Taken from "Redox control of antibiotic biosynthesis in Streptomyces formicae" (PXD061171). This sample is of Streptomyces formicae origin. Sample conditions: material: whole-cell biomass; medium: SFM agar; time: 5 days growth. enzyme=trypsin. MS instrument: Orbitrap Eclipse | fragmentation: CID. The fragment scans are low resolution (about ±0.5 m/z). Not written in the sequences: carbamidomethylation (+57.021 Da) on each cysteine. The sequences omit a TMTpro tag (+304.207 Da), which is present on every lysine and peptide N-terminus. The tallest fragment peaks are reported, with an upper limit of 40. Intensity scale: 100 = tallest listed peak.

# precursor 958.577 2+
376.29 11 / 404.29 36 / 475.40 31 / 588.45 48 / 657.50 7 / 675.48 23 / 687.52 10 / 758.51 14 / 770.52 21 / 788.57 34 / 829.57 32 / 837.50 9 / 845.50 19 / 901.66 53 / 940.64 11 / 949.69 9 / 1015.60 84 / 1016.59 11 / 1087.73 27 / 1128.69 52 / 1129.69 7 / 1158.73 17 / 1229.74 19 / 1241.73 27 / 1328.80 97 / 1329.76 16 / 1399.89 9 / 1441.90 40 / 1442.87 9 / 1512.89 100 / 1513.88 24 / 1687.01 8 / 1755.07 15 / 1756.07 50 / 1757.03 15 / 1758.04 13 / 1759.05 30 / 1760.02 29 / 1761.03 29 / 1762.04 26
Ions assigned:
| m/z | ion |
|---|---|
| 376.29 | a1 |
| 404.29 | b1 |
| 475.40 | b2 |
| 588.45 | b3 or y6 |
| 657.50 | b4-H2O |
| 675.48 | b4 |
| 687.52 | y7 |
| 758.51 | y8 |
| 770.52 | b5-H2O |
| 788.57 | b5 |
| 829.57 | y9 |
| 901.66 | b6 |
| 940.64 | b7-H2O |
| 949.69 | precursor-H2O++ |
| 1015.60 | y11 |
| 1016.59 | y11 isotope |
| 1087.73 | b8 |
| 1128.69 | y12 |
| 1129.69 | y12 isotope |
| 1158.73 | b9 |
| 1229.74 | b10 |
| 1241.73 | y13 |
| 1328.80 | y14 |
| 1329.76 | y14 isotope |
| 1399.89 | b12 |
| 1441.90 | y15 |
| 1442.87 | y15 isotope |
| 1512.89 | y16 |
| 1513.88 | y16 isotope |
Possible sequences:
#1 VALSLLGEAAVATGALR (99%)
Chemical formula: C79[13C]7H151N21[15N]2O25
Monoisotopic mass: 1915.1427 Da
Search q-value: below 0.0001
Organism: Streptomyces formicae
Order not shown by the fragments: G7-E8, V11-A12, T13-R17